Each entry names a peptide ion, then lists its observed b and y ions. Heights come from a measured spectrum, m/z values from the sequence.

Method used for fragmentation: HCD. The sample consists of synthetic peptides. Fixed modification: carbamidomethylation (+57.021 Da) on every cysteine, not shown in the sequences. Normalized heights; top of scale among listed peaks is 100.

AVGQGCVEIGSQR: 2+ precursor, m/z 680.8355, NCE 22
171.113	20	b2+
175.119	4	y1+
228.134	3	b3+
303.178	5	y2+
356.193	18	b4+
390.210	7	y3+
413.214	5	b5+
447.231	51	y4+
474.732	1	y8++
503.243	2	y9++
560.315	25	y5+
567.272	17	y10++
573.245	7	b6+
595.783	100	y11++
645.317	11	y12++
672.313	54	b7+
689.358	37	y6+
788.426	19	y7+
801.356	11	b8+
914.440	17	b9+
948.457	13	y8+
971.461	3	b10+
1005.478	48	y9+
1058.494	1	b11+
1133.537	2	y10+
1186.552	2	b12+
1190.558	17	y11+

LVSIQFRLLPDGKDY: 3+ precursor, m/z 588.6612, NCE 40
182.081	22	y1+
213.160	67	b2+
297.108	14	y2+
300.192	15	b3+
347.656	10	y6++
422.756	1	b7++
425.203	27	y3+
482.225	39	y4+
597.251	27	y5+
612.325	2	y10++
694.304	100	y6+
732.896	2	y12++
776.412	5	y13++
844.504	16	b7+
957.588	20	b8+
1076.573	3	y9+
1223.642	6	y10+
1351.700	6	y11+

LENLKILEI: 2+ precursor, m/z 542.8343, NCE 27
132.102	71	y1+
243.134	100	b2+
711.440	50	b6+
824.524	29	b7+
842.535	42	y7+
953.567	48	b8+
971.577	31	y8+

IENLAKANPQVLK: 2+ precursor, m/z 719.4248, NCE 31
147.113	32	y1+
243.134	60	b2+
260.197	59	y2+
357.177	100	b3+
359.265	20	y3+
427.740	2	b8++
449.279	3	y8++
470.261	25	b4+
476.267	7	b9++
487.324	3	y4+
540.296	26	b10++
541.298	17	b5+
584.377	55	y5+
589.830	14	b11++
598.362	60	y11++
646.372	2	b12++
662.883	39	y12++
669.393	5	b6+
698.420	33	y6+
740.430	16	b7+
769.457	73	y7+
854.473	34	b8+
897.552	73	y8+
968.589	100	y9+
1079.584	18	b10+
1081.673	19	y10+
1178.653	21	b11+
1195.716	23	y11+
1291.737	7	b12+

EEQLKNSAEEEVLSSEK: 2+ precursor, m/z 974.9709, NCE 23
147.113	7	y1+
363.187	11	y3+
387.151	50	b3+
450.219	64	y4+
500.235	41	b4+
563.304	39	y5+
628.330	18	b5+
662.372	15	y6+
725.357	18	y13++
742.373	37	b6+
781.899	34	y14++
791.415	17	y7+
829.405	13	b7+
845.928	59	y15++
900.442	12	b8+
901.918	11	b16++
910.450	39	y16++
920.457	17	y8+
1029.485	28	b9+
1049.500	12	y9+
1120.537	21	y10+
1158.527	14	b10+
1207.569	45	y11+
1321.612	100	y12+
1386.638	13	b12+
1449.707	36	y13+